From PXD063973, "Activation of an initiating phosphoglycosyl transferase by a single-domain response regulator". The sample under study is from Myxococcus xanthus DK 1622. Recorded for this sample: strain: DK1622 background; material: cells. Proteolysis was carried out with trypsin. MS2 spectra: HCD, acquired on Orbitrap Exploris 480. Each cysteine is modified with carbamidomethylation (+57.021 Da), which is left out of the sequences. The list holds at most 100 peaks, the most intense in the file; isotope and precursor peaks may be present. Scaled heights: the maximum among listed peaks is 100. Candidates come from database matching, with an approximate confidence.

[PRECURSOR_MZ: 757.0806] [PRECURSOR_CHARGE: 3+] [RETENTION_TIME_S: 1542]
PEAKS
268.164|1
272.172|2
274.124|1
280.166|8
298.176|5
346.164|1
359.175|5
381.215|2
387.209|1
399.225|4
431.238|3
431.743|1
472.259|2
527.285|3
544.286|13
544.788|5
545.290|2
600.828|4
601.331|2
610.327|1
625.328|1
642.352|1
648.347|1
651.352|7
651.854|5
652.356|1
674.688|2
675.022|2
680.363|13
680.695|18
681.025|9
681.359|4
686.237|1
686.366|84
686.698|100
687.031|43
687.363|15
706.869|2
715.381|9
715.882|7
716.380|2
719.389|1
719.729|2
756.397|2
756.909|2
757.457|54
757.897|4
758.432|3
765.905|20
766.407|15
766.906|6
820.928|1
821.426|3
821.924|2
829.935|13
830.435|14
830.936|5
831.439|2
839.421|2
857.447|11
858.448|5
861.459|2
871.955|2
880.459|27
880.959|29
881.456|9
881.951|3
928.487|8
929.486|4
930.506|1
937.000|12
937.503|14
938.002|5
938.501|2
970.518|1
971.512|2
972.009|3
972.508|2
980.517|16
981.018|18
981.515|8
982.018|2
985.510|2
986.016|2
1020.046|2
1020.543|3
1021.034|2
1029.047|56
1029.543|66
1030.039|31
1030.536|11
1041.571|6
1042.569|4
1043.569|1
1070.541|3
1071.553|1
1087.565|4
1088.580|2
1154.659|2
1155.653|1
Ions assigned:
- 272.172: y2
- 431.238: y8++
- 1087.565: y10
- 544.286: y10++
- 600.828: y11++
- 651.352: y12++
- 715.381: y13++
- 765.905: y14++
- 829.935: y15++
- 880.459: y16++
- 937.000: y17++
- 980.517: y18++
- 1029.047: y19++
- 686.366: y19+++
- 719.389: y20+++
- 1070.541: y10-NH3
- 642.352: y12-H2O++
- 706.869: y13-NH3++
- 820.928: y15-H2O++
- 821.426: y15-NH3++
- 928.487: y17-NH3++
- 971.512: y18-H2O++
- 972.009: y18-NH3++
- 1020.046: y19-H2O++
- 280.166: internal-PSL-H2O
- 298.176: internal-PSL
- 399.225: internal-PSLT
- 527.285: internal-PSLTQ
- 431.743: y8++ isotope
- 544.788: y10++ isotope
- 545.290: y10++ 2nd isotope
- 601.331: y11++ isotope
- 651.854: y12++ isotope
- 652.356: y12++ 2nd isotope
- 686.698: y19+++ isotope
- 687.031: y19+++ 2nd isotope
- 687.363: y19+++ 3rd isotope
- 715.882: y13++ isotope
- 716.380: y13++ 2nd isotope
- 719.729: y20+++ isotope
- 766.407: y14++ isotope
- 766.906: y14++ 2nd isotope
- 821.924: y15-NH3++ isotope
- 830.435: y15++ isotope
- 830.936: y15++ 2nd isotope
- 831.439: y15++ 3rd isotope
- 880.959: y16++ isotope
- 881.456: y16++ 2nd isotope
- 881.951: y16++ 3rd isotope
- 937.503: y17++ isotope
- 938.002: y17++ 2nd isotope
- 938.501: y17++ 3rd isotope
- 972.508: y18-NH3++ isotope
- 981.018: y18++ isotope
- 981.515: y18++ 2nd isotope
- 982.018: y18++ 3rd isotope
- 1020.543: y19-H2O++ isotope
- 1029.543: y19++ isotope
- 1030.039: y19++ 2nd isotope
- 1030.536: y19++ 3rd isotope
- 1071.553: y10-NH3 isotope
Possible identities:
1. LVPSLTQTQTIPEGTGAFRPR: 99%
Modifications: none | Error: -1.2 ppm | Share of listed intensity explained: 80% | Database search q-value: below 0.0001 | Protein: Polyketide synthase type I (MXAN_4300, Q1D4E8) | Protein's organism: Myxococcus xanthus
Probable co-eluting peptide: VVCIIAPENAASIR (2+), giving b3 359.175, b4 472.259, y8 857.447, y10 1041.571, y11 1154.659